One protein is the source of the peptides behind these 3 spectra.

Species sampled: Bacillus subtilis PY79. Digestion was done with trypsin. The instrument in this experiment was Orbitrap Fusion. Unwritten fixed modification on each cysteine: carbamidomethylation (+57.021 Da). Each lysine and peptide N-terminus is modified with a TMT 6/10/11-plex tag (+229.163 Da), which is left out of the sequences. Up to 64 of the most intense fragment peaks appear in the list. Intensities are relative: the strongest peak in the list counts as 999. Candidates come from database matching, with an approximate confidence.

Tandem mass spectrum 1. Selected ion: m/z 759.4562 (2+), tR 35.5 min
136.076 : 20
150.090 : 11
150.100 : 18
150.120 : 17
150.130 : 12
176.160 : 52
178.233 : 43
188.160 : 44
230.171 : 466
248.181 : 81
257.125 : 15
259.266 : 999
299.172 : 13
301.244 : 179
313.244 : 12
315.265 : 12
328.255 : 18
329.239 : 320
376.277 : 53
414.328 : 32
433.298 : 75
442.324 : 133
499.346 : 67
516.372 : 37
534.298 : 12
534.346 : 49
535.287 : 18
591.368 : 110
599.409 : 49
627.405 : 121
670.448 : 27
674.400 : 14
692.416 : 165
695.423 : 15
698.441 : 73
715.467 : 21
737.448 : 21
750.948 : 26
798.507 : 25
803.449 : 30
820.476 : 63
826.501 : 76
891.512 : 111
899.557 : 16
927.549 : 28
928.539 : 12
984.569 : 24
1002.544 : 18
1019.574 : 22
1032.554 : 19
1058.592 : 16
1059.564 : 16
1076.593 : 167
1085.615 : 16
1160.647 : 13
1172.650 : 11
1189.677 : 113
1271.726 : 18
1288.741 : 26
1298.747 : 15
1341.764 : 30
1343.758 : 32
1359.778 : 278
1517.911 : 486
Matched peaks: y1 = 376.28 | y2 = 433.30 | y3 = 534.35 | y4 = 591.37 | y5 = 692.42 | y6 = 820.48 | y7 = 891.51 | y8 = 1019.57 | y9 = 1076.59 | y10 = 1189.68 | b1 = 329.24 | b2 = 442.32 | b3 = 499.35 | b4 = 627.41 | b5 = 698.44 | b6 = 826.50 | b7 = 927.55 | b8 = 984.57 | b9 = 1085.62 | y5-H2O = 674.40 | y6-NH3 = 803.45 | y8-NH3 = 1002.54 | y9-NH3 = 1059.56 | y10-NH3 = 1172.65 | a1 = 301.24 | a2 = 414.33 | a4 = 599.41 | a5 = 670.45 | a6 = 798.51 | a7 = 899.56 | precursor-NH3^2 = 750.95 | precursor = 1517.91 | int. GQA = 257.13 | int. IGQ = 299.17 | whole tag = 230.17
Possible identities: {"VIGQAQTGTGK": 0.99}

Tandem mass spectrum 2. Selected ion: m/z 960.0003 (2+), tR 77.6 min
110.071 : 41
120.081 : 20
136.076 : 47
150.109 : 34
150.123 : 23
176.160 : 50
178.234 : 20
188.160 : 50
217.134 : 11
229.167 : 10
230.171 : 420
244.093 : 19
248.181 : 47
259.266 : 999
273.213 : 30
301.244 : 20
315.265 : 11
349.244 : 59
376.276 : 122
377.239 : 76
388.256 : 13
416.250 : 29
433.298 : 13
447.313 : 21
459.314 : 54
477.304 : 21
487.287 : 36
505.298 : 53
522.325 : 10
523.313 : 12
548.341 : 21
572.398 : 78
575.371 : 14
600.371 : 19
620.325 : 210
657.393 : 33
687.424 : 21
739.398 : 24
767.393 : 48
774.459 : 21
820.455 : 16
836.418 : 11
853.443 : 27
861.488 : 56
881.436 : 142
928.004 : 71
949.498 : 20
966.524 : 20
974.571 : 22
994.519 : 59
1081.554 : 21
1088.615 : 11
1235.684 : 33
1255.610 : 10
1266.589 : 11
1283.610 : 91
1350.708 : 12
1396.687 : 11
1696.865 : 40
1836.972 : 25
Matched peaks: y1 = 376.28 | y2 = 523.31 | b1 = 377.24 | b2 = 505.30 | b3 = 620.33 | b4 = 767.39 | b5 = 881.44 | b6 = 994.52 | b7 = 1081.55 | b9 = 1283.61 | b10 = 1396.69 | y2-CH4SO = 459.31 | y3-CH4SO = 572.40 | y4-CH4SO = 687.42 | y5-CH4SO = 774.46 | y6-CH4SO = 861.49 | y7-CH4SO = 974.57 | y8-CH4SO = 1088.62 | y9-CH4SO = 1235.68 | y10-CH4SO = 1350.71 | b2-H2O = 487.29 | b9-NH3 = 1266.59 | a1 = 349.24 | a2 = 477.30 | a4 = 739.40 | a5 = 853.44 | a6 = 966.52 | a9 = 1255.61 | precursor-CH4SO^2 = 928.00 | Imm-F = 120.08 | whole tag = 230.17
Possible identities: {"FQDFNLSSDLM(+15.99)K": 0.99}

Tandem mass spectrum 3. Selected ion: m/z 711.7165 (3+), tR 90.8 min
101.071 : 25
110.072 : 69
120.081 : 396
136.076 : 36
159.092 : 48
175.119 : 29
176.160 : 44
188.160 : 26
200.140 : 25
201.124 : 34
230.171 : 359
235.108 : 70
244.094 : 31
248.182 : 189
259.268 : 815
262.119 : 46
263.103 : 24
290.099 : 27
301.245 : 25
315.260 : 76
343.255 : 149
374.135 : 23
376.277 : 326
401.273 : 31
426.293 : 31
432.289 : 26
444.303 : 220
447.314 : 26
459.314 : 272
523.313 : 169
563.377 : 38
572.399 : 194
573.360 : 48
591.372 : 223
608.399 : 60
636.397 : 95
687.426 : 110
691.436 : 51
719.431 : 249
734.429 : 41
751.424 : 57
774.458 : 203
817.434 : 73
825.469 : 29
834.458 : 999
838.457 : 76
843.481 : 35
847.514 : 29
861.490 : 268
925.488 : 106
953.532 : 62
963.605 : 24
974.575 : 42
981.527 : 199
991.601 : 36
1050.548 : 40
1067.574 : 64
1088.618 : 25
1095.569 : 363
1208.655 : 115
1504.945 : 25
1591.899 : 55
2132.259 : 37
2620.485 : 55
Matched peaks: y1 = 376.28 | y2 = 523.31 | y3 = 636.40 | y4 = 751.42 | y5 = 838.46 | y6 = 925.49 | b1 = 343.26 | b2 = 444.30 | b3 = 591.37 | b4 = 719.43 | b5 = 834.46 | b6 = 981.53 | b7 = 1095.57 | b8 = 1208.66 | y2-CH4SO = 459.31 | y3-CH4SO = 572.40 | y4-CH4SO = 687.43 | y5-CH4SO = 774.46 | y6-CH4SO = 861.49 | y7-CH4SO = 974.58 | y8-CH4SO = 1088.62 | b2-H2O = 426.29 | b3-H2O = 573.36 | b5-NH3 = 817.43 | a1 = 315.26 | a3 = 563.38 | a4 = 691.44 | a6 = 953.53 | a7 = 1067.57 | int. LS = 201.12 | int. DF-CO = 235.11 | int. QD = 244.09 | int. FN = 262.12 | int. DF = 263.10 | int. SSD = 290.10 | Imm-Q = 101.07 | Imm-F = 120.08 | whole tag = 230.17
Possible identities: {"ITFQDFNLSSDLM(+15.99)K": 0.99}

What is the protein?
DEAD-box ATP-dependent RNA helicase CshA (cshA, P96614).

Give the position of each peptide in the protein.
ITFQDFNLSSDLMK (3-16), FQDFNLSSDLMK (5-16), VIGQAQTGTGK (43-53).

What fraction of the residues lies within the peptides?
Coverage 5% (25/494 residues).